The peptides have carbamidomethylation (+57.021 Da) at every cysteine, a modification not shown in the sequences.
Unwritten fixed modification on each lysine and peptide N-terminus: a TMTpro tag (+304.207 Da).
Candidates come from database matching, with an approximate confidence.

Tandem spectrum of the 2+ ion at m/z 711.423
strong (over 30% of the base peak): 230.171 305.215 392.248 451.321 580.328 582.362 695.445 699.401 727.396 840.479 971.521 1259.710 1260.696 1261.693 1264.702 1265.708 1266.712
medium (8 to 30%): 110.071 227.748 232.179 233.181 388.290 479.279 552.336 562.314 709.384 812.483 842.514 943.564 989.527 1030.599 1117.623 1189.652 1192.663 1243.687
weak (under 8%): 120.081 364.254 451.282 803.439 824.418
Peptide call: SSTFLMK (prob. 99%)
PTMs: only the fixed ones; Calculated monoisotopic mass: 1420.8245 Da; Share of listed intensity explained: 57%; Cleavages seen: 6 of 6; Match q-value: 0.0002; Organism: Homo sapiens; Neutral mass: 1420.831 Da; Stretches of unproven order: none
Matched peaks:
b5	840.479
b4	727.396
y1	451.321
y2	582.362
y3	695.445
b3	580.328
b6	971.521
whole tag	305.215
b1	392.248
a4	699.401
y4	842.514
b2	479.279
b4-H2O	709.384
a5	812.483
a3	552.336
y5	943.564
y6	1030.599
b3-H2O	562.314
imm(F)	120.081
a1	364.254
a2	451.282

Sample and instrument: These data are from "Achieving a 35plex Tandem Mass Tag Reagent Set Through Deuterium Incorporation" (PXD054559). Sample from Homo sapiens. Conditions of this sample: material: cells. Digest: trypsin. These are HCD spectra.